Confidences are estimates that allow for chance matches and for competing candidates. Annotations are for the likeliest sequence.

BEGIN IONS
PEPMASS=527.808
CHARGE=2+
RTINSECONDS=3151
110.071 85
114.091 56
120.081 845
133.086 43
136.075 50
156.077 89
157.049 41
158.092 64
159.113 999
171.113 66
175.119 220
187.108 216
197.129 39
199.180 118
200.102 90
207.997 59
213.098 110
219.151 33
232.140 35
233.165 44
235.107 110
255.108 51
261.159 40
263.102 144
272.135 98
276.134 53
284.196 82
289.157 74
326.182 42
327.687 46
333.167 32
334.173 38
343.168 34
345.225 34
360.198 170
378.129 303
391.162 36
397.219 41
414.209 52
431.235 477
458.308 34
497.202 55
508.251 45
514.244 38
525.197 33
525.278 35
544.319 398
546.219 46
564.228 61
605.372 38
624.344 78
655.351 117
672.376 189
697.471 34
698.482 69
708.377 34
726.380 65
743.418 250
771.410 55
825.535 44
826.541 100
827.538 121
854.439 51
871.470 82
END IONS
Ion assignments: {"y(1) +H": 156.077, "y(2) +G": 213.098, "y(3) +L": 326.182, "y(4) +A": 397.219, "y(5) +Q": 525.278, "y(6) +V": 624.344, "y(7) +F": 771.410, "b(2) +LG": 171.113, "b(3) +L": 284.196, "y(5)-NH3": 508.251, "imm. H": 110.071, "imm. F": 120.081}
What it could be:
* LGLFVQALGH, probability 0.98
Mods: none
Formula: C50H79N13O12
Matched intensity: 21%
Cleavages seen: 8 of 9
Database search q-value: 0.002
Neutral mass: 1053.601 Da
Cleavage: one end was not made by the enzyme

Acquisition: Protease used: trypsin. Fragmentation was carried out by HCD, with Q Exactive as the instrument.